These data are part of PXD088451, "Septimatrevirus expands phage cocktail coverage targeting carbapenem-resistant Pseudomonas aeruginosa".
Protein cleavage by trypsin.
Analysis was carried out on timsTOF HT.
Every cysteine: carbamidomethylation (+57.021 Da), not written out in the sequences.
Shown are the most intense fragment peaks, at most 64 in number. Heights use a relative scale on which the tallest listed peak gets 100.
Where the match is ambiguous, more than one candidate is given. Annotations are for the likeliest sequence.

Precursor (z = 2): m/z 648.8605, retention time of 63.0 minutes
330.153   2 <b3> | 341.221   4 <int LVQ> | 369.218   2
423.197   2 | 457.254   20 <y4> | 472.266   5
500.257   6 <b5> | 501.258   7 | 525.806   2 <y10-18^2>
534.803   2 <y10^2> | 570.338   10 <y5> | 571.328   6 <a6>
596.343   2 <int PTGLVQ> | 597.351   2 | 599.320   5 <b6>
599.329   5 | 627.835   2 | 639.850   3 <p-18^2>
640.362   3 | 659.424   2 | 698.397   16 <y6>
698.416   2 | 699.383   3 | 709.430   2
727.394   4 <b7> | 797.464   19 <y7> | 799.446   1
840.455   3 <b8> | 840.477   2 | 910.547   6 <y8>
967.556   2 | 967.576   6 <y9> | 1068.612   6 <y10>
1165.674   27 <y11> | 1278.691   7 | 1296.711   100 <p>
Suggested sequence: MPTGLVQIPNAR
How sure: 0.99
Calculated mass: 1295.7020 Da
Error: +3.4 ppm
Bonds covered: 8 of 11
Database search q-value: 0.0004
Protein: Virion protein (A0A6M4B7P5)
Stretches of unproven order: P9-R12